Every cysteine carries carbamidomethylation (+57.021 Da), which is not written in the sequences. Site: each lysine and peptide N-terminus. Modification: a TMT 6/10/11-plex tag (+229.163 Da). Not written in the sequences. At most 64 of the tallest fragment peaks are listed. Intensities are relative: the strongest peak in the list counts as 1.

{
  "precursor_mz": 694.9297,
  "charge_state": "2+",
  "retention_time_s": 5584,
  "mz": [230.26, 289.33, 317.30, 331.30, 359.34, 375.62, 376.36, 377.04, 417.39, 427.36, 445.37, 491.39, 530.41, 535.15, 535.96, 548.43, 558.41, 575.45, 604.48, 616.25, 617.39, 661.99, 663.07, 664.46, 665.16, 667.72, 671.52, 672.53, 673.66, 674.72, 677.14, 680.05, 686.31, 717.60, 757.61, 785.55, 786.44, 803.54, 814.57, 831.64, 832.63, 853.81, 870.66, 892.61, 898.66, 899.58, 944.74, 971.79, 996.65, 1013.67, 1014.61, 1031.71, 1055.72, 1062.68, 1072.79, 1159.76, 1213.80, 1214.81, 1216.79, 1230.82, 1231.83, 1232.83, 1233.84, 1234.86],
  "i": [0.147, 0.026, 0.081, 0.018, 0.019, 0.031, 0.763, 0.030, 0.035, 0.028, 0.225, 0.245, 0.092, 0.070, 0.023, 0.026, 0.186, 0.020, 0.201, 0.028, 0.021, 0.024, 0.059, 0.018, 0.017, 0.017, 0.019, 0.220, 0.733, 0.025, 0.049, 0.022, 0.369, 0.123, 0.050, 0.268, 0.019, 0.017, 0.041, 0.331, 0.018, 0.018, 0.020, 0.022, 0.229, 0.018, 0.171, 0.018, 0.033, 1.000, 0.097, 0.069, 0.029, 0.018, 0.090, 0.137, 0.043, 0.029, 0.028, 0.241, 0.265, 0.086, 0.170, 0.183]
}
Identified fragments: 376.36 y1, 491.39 y2, 604.48 y3, 717.60 y4, 831.64 y5, 944.74 y6, 1072.79 y7, 317.30 b1, 445.37 b2, 558.41 b3, 672.53 b4, 785.55 b5, 898.66 b6, 1013.67 b7, 814.57 y5-NH3, 1055.72 y7-NH3, 427.36 b2-H2O, 996.65 b7-NH3, 289.33 a1, 417.39 a2, 530.41 a3, 757.61 a5, 686.31 prec-H2O++, 786.44 b5 iso1, 832.63 y5 iso1, 899.58 b6 iso1, 1014.61 b7 iso1
Peptide candidates:
1) SQINLIDK 99%
Precursor mass error: +0.6 ppm
Matched intensity: 64%
Bonds covered: 7 of 7
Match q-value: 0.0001
From protein: NK-tumor recognition protein (NKTR, P30414)
Location: 1217-1224
Taxon: Homo sapiens
Neutral mass: 1387.845 Da
Order taken from the database: none

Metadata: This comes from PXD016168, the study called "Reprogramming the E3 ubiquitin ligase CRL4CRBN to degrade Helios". The sample was sourced from Homo sapiens. Experimental condition: run type: fraction series; strain: Jurkat; material: cells; health: T-cell acute lymphoblastic leukemia cell line; time: 4 hours; tmt channels: vehicle (DMSO) x3, ALV1 1 µM, ALV2 1 µM; fraction: 19. The peptides come from proteins digested with trypsin. MS2 spectra: CID, acquired on Orbitrap Fusion Lumos. Fragment masses are of low resolution, good to about 0.5 m/z.